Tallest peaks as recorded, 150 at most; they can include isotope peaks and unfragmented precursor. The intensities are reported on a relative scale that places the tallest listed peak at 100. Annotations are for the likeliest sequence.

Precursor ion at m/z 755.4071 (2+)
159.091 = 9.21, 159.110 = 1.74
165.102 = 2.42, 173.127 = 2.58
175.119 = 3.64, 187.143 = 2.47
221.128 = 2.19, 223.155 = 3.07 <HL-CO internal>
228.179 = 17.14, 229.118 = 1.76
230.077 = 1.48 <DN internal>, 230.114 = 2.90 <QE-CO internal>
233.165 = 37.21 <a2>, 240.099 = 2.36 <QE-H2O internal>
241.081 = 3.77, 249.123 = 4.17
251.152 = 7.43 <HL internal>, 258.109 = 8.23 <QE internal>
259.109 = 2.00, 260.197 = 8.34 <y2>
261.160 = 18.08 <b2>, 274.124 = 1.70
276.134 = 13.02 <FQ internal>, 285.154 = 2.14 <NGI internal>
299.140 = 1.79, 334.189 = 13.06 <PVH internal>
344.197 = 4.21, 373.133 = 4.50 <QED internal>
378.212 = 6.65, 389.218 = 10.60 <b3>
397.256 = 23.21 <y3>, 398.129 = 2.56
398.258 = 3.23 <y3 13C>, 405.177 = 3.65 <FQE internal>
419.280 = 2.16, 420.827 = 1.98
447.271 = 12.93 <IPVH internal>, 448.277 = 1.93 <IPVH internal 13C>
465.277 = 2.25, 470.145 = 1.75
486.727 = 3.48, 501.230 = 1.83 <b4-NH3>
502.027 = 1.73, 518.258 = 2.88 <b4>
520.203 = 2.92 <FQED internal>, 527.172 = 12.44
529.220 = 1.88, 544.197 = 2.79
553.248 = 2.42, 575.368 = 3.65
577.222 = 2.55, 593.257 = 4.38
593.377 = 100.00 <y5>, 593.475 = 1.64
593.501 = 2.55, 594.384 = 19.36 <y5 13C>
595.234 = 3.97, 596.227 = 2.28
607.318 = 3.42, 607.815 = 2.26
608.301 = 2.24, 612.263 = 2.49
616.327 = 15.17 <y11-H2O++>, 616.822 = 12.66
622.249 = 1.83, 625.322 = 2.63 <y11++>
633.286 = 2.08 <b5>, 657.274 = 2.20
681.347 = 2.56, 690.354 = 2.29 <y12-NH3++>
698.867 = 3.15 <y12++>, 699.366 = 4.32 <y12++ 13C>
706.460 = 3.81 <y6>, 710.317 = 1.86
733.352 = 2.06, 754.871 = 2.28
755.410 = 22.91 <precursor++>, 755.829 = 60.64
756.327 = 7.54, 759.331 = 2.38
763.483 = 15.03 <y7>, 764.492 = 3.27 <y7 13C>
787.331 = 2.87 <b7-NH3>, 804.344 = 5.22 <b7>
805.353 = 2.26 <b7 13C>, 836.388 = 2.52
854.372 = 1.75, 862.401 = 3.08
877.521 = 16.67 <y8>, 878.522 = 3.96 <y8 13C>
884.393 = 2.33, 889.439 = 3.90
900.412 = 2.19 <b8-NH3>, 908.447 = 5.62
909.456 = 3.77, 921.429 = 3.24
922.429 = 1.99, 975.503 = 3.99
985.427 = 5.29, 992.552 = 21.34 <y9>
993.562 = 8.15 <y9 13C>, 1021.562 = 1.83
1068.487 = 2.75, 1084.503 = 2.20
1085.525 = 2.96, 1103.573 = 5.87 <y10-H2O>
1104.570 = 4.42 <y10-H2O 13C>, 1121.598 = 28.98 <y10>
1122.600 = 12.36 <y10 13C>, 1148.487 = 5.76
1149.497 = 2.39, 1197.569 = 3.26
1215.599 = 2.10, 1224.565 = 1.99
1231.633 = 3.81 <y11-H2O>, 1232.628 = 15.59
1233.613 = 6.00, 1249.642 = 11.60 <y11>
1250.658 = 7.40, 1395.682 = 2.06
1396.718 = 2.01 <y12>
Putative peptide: LFQEDNGIPVHLK
Confidence: 99%
Competing matches: none
Molecular formula: C69H108N18O20 | Share of listed intensity explained: 61% | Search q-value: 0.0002 | From protein: Cytochrome c oxidase subunit 7A2, mitochondrial (COX7A2, A0A9L0RJM5) | Organism: Equus caballus

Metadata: Origin (species): Equus caballus. The sample: material: spermatozoa (semen pellet). The proteins were cleaved with trypsin. Mass spectrometer Q Exactive HF, fragmentation HCD.